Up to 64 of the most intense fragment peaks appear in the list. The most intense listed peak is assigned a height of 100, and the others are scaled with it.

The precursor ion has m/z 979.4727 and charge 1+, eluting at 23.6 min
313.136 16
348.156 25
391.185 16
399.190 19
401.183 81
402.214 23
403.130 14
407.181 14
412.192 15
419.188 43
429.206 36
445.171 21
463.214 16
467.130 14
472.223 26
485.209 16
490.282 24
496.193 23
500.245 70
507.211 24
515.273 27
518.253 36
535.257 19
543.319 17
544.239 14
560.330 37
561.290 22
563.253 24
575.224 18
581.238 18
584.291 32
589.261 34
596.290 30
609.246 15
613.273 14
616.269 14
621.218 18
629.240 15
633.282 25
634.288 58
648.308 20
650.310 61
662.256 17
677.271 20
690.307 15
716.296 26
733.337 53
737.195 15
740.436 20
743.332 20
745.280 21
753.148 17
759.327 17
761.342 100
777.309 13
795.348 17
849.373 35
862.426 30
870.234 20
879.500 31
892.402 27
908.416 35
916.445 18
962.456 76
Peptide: APYSVDQSL
Probability correct: 0.99
Also possible: n/a
Molecular formula: C43H66N10O16; Theoretical neutral mass: 978.4658 Da; Mass error: -0.4 ppm; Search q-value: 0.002; Protein match: MAD2L1-binding protein (MAD2L1BP, Q15013); Protein's organism: Homo sapiens; Observed mass: 978.465 Da
Ion assignments: 348.16 is internal PYS, 401.18 is b(4)-H2O, 419.19 is b(4), 500.25 is b(5)-H2O, 518.25 is b(5), 544.24 is y(5)-NH3, 561.29 is y(5), 633.28 is b(6), 648.31 is y(6), 690.31 is internal PYSVDQ, 733.34 is a(7), 743.33 is b(7)-H2O, 761.34 is b(7), 908.42 is y(8), 962.46 is parent-NH3

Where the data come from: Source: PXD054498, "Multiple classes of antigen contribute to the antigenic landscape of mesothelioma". Origin (species): Homo sapiens. Sample conditions: material: pleural effusion cells; clinical group: epithelioid malignant pleural mesothelioma; extract: HLA class I peptides (W6/32 immunoprecipitation). Protease treatment was omitted before the peptides were measured. MS instrument: Bruker Daltonics timsTOF series.